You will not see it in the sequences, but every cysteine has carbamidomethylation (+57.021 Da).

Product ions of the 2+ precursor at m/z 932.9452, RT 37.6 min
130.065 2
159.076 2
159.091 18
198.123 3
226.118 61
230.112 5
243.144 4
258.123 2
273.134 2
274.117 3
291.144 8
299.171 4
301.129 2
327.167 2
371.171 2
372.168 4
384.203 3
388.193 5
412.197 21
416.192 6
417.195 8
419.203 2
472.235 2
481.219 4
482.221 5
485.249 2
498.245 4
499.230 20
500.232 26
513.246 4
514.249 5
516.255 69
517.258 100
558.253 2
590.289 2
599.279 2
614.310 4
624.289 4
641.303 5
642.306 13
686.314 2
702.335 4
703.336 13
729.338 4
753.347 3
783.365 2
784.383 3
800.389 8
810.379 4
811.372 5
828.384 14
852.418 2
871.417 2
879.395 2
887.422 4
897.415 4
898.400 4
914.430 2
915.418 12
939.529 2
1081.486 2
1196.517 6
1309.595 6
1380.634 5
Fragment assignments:
159.091,immonium W
1196.517,y10
1309.595,y11
1380.634,y12
299.171,b3
753.347,y6
485.249,b4
1081.486,y9
852.418,y7
590.289,y5
Candidate peptides:
1. LANWAIDNDVYSDNVR | 90%
Backbone bonds with an ion: 8 of 15 | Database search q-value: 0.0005

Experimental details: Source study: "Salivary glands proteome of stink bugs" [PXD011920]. Recorded for this sample: material: salivary glands (mature females); extract: soluble protein, trypsin digest. Cleavage enzyme: trypsin. Acquisition was done on Q Exactive Plus.